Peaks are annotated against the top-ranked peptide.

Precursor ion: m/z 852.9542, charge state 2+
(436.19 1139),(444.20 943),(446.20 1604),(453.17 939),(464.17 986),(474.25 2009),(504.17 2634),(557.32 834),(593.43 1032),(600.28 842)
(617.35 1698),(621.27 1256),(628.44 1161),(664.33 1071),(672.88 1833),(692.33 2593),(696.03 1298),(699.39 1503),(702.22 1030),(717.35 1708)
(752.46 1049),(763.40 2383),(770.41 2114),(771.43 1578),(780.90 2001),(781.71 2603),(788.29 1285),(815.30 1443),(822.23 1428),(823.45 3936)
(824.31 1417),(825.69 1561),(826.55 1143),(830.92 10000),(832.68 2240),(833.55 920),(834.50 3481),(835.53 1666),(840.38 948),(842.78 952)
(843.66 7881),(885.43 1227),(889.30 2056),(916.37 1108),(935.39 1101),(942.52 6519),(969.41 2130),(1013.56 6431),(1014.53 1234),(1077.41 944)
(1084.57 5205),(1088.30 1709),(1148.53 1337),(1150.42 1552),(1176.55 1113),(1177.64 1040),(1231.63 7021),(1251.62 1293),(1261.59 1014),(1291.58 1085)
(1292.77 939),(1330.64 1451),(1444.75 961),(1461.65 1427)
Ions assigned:
y4 444.20
y5 +I 557.32
y6 +A 628.44
y7 +A 699.39
y8 +A 770.41
y9 +D 885.43
y10 +G 942.52
y11 +A 1013.56
y12 +A 1084.57
y13 +F 1231.63
y14 +V 1330.64
y15 +N 1444.75
b4 474.25
b5 +F 621.27
b6 +A 692.33
b7 +A 763.40
b9 +GD 935.39
b11 +AA 1077.41
b12 +A 1148.53
b13 +I 1261.59
b15 +TV 1461.65
y8-H2O 752.46
a4 446.20
a6 664.33
parent-H2O++ 843.66
y11 M+1 1014.53
Candidates:
1) YPNVFAAGDAAAITVPK [0.99]
Modified residues: none; Matched intensity: 48%; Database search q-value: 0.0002; Neutral mass: 1703.894 Da; Residues the ladder does not order: Y1-P2, T14-V15, P16-K17

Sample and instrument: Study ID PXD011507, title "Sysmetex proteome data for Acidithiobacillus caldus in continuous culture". Sample organism: Acidithiobacillus caldus. The sample: strain: DSM 8584; genome: GCF_000175575.2; setting: axenic continuous culture, 38 °C; medium: Mackintosh basal salt medium with 5 mM potassium tetrathionate, pH 2.0. Proteins were subjected to digestion with trypsin. The instrument was LTQ Orbitrap Elite, and the fragmentation method was CID. The fragment scans are low resolution (about ±0.5 m/z).